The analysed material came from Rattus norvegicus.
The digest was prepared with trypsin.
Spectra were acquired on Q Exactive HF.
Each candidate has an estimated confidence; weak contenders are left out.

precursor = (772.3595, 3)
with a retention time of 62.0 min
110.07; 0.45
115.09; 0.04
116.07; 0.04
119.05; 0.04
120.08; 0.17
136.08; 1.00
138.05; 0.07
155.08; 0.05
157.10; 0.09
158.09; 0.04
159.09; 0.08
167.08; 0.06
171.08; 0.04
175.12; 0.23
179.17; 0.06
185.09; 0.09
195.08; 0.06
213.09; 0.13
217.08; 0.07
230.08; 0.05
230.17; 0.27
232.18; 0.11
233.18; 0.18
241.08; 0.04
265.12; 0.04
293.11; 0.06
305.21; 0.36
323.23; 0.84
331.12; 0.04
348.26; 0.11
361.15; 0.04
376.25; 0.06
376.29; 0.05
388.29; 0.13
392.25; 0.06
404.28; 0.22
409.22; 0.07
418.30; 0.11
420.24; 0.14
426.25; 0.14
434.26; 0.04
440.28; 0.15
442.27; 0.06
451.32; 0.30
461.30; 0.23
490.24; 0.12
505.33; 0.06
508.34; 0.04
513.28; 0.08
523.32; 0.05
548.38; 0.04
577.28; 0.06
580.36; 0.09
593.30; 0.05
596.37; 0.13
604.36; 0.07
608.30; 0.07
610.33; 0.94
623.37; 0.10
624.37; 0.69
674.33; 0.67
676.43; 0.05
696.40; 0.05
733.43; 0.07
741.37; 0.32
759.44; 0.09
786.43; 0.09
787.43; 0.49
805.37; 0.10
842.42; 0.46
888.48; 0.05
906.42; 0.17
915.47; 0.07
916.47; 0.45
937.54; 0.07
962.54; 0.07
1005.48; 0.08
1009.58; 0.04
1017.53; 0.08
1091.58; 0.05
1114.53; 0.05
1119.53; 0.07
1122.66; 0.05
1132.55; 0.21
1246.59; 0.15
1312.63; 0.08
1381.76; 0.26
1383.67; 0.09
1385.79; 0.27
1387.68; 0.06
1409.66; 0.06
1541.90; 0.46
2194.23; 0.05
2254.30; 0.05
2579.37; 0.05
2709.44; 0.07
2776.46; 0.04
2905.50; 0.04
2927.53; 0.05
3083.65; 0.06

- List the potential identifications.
    [TMTpro]-VGYYETDNYTMPSPAM[Oxidation]R (confident, 99%)

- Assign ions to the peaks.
  175.12: y1
490.24: y4
577.28: y5
674.33: y6
805.37: y7
906.42: y8
404.28: b1
461.30: b2
624.37: b3
787.43: b4
916.47: b5
1017.53: b6
1132.55: b7
1246.59: b8
1409.66: b9
158.09: y1-NH3
426.25: y4-CH4SO
513.28: y5-CH4SO
610.33: y6-CH4SO
741.37: y7-CH4SO
842.42: y8-CH4SO
1005.48: y9-CH4SO
1119.53: y10-CH4SO
376.29: a1
596.37: a3
759.44: a4
888.48: a5
331.12: internal-TDN
136.08: immonium Y
305.21: tag ion

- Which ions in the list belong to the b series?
  b1, b2, b3, b4, b5, b6, b7, b8 and b9.

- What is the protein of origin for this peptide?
  Fatty-acid amide hydrolase 1 (Faah, P97612), residues 327 to 343.

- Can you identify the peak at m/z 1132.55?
  m/z 1132.55 is b7: the first 7 residues (VGYYETD), charge 1+.